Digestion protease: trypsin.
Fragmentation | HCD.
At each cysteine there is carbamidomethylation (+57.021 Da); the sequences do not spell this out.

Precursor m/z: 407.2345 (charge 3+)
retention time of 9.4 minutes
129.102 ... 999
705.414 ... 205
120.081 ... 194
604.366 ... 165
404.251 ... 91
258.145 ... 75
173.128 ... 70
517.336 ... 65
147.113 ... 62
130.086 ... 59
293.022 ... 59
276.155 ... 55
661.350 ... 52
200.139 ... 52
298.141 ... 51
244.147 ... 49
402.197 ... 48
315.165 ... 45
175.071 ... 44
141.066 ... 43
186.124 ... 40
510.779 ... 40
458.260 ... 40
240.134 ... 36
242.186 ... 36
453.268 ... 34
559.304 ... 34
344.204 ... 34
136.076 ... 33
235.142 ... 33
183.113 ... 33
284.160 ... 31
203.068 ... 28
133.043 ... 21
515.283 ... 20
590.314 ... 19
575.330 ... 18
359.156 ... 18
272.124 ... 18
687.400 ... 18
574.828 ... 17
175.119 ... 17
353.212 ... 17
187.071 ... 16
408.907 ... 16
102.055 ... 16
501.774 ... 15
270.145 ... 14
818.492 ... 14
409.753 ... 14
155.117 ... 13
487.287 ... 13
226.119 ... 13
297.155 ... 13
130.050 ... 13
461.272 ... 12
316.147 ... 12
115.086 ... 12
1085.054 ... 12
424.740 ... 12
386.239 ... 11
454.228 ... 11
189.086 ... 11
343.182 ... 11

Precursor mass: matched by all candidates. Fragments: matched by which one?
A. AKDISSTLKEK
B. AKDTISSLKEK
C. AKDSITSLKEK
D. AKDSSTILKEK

Final answer: C, AKDSITSLKEK. Per candidate, the matched b and y ions number 13 for A, 10 for B, 17 for C and 12 for D.

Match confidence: 0.99
Fragment assignments:
m/z 102.055: imm(E)
m/z 129.102: y1-H2O
m/z 130.086: y1-NH3
m/z 147.113: y1
m/z 183.113: b2-NH3
m/z 200.139: b2
m/z 258.145: b5 2+
m/z 276.155: y2
m/z 297.155: b3-H2O
m/z 298.141: b3-NH3
m/z 315.165: b3
m/z 316.147: int. DSI
m/z 343.182: b7-H2O 2+
m/z 344.204: y6-H2O 2+
m/z 353.212: y6 2+
m/z 386.239: y3-H2O
m/z 402.197: b4
m/z 404.251: y3
m/z 409.753: y7 2+
m/z 453.268: y8 2+
m/z 458.260: int. SLKE
m/z 487.287: a5
m/z 501.774: y9-H2O 2+
m/z 510.779: y9 2+
m/z 515.283: b5
m/z 517.336: y4
m/z 574.828: y10 2+
m/z 575.330: y10 2+ M+1
m/z 604.366: y5
m/z 687.400: y6-H2O
m/z 705.414: y6
m/z 818.492: y7